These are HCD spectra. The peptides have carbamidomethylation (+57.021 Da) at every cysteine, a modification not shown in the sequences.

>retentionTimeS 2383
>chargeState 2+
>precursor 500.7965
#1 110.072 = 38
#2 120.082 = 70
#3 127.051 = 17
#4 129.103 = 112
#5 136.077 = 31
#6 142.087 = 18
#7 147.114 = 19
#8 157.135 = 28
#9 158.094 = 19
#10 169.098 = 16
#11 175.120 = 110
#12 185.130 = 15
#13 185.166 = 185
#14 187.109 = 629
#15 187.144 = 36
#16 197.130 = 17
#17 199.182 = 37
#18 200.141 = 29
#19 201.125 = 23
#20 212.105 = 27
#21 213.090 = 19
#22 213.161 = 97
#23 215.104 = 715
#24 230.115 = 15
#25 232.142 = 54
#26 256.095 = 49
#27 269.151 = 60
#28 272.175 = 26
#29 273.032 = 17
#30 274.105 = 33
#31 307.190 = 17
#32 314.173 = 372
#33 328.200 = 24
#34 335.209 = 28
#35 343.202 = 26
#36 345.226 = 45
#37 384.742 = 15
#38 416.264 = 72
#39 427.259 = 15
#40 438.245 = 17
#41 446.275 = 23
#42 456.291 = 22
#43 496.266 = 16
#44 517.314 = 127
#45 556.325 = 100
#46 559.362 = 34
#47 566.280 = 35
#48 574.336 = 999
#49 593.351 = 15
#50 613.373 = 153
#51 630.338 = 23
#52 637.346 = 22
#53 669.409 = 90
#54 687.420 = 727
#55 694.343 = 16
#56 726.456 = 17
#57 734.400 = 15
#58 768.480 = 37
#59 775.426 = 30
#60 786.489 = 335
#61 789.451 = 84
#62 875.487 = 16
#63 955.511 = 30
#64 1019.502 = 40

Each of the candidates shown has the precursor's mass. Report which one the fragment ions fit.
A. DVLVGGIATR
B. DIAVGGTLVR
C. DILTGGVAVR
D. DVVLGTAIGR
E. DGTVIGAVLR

Answer: D

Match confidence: very high
Peak labels: 175.120: y1; 232.142: y2; 345.226: y3; 416.264: y4; 517.314: y5; 574.336: y6; 687.420: y7; 786.489: y8; 215.104: b2; 314.173: b3; 427.259: b4; 158.094: y1-NH3; 328.200: y3-NH3; 556.325: y6-H2O; 669.409: y7-H2O; 335.209: y7-H2O²⁺; 768.480: y8-H2O; 384.742: y8-H2O²⁺; 187.109: a2; 157.135: internal-AI-CO; 185.130: internal-AI; 185.166: internal-VL-CO; 212.105: internal-GTA-H2O; 213.161: internal-VL; 230.115: internal-GTA; 343.202: internal-LGTA